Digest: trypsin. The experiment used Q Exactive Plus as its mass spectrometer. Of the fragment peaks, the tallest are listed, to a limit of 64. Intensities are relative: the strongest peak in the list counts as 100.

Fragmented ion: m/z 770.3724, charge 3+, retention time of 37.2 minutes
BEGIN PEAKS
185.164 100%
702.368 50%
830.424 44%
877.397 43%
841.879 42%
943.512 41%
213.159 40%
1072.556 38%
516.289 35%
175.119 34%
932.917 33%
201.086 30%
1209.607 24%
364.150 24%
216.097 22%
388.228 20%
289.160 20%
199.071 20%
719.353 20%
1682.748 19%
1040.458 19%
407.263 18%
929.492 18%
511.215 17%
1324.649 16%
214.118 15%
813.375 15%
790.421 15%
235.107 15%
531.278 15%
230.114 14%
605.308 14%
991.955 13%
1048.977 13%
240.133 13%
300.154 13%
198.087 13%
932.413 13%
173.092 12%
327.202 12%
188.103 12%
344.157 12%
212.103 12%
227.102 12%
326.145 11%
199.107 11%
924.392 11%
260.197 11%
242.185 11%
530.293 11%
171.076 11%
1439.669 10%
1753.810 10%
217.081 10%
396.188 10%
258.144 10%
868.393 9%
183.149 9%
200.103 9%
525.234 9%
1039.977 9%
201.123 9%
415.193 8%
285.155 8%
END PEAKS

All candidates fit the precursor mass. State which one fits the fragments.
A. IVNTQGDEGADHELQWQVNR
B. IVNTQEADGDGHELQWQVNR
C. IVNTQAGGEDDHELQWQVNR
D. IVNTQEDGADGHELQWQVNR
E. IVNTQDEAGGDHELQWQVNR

C
b and y ions with a match: 17 for A, 16 for B, 21 for C, 16 for D and 17 for E.

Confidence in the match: 0.99
Peak annotations: 175.119 y1, 185.164 a2, 188.103 internal NT-CO, 198.087 internal NT-H2O, 200.103 internal QA, 212.103 internal TQ-H2O, 213.159 b2, 214.118 internal VN, 216.097 internal NT, 230.114 internal TQ, 289.160 y2, 326.145 internal NTQ-H2O, 327.202 b3, 344.157 internal NTQ, 388.228 y3, 415.193 internal NTQA, 516.289 y4, 605.308 y9++, 702.368 y5, 813.375 y13++, 830.424 y6, 841.879 y14++, 868.393 y15-H2O++, 877.397 y15++, 932.413 y16-H2O++, 932.917 y16-NH3++, 943.512 y7, 991.955 y17++, 1039.977 y18-H2O++, 1040.458 y18-NH3++, 1048.977 y18++, 1072.556 y8, 1209.607 y9, 1324.649 y10, 1439.669 y11, 1682.748 y14, 1753.810 y15